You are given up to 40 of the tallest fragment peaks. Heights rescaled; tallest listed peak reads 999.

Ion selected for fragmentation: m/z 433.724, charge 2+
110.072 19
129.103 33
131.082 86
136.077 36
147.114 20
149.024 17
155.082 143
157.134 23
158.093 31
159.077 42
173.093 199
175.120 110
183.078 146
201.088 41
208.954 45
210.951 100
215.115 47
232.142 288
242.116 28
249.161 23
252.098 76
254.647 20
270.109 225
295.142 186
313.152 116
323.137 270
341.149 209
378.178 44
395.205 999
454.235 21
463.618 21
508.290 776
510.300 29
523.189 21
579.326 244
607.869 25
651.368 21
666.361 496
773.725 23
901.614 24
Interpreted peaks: internal AS-CO at 131.082, Imm-Y at 136.077, y1-NH3+ at 158.093, internal AS at 159.077, a2+ at 173.093, y1+ at 175.120, b2-H2O+ at 183.078, b2+ at 201.088, y2-NH3+ at 215.115, y2+ at 232.142, y4++ at 254.647, b3-H2O+ at 270.109, b4-H2O+ at 341.149, y3-NH3+ at 378.178, y3+ at 395.205, b5-H2O+ at 454.235, y4+ at 508.290, y5+ at 579.326, y6+ at 666.361
Top candidate: EASALYGR (prob. 99%)
Elemental formula: C37H59N11O13
Intensity explained: 76%
Bond coverage: 6 of 7
Organism: Homo sapiens

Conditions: Taxon: Homo sapiens. Precursor fragmentation: HCD.